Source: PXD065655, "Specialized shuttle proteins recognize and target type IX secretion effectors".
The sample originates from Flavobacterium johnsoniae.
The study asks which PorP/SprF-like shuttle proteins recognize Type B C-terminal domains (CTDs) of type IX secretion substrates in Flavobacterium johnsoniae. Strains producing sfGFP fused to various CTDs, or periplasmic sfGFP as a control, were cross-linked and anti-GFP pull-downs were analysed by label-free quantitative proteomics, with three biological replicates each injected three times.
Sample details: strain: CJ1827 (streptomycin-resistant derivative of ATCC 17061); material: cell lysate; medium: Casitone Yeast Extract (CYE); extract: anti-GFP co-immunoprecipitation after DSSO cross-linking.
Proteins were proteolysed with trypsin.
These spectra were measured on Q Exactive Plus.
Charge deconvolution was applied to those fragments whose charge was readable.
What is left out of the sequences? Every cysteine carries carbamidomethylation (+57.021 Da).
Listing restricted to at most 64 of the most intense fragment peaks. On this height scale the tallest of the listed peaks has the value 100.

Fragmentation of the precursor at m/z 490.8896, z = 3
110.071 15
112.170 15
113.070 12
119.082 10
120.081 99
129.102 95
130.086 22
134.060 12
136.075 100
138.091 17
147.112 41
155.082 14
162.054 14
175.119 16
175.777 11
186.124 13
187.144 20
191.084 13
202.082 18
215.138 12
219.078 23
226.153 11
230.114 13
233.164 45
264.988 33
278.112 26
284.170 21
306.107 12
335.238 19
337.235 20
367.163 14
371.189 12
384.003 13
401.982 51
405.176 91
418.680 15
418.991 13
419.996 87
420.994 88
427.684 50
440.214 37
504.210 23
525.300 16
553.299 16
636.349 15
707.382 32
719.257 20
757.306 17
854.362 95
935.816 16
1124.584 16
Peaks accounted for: y1 at 147.112, y2 at 284.170, y6 at 757.306, y7 at 854.362, y7(2+) at 427.684, b2 at 219.078, b5 at 504.210, y1-H2O at 129.102, y1-NH3 at 130.086, y7-H2O(2+) at 418.680, b2-CH4SO at 155.082, b5-CH4SO at 440.214, b6-CH4SO at 553.299, a2 at 191.084, a3 at 306.107, immonium H at 110.071
Peptide call: M[Oxidation]ADLGIPDDNEHK (99%)
PTMs: oxidation on M1
Calculated monoisotopic mass: 1469.6457 Da
Explained intensity: 33%
Bond coverage: 6 of 12
Measured neutral mass: 1469.647 Da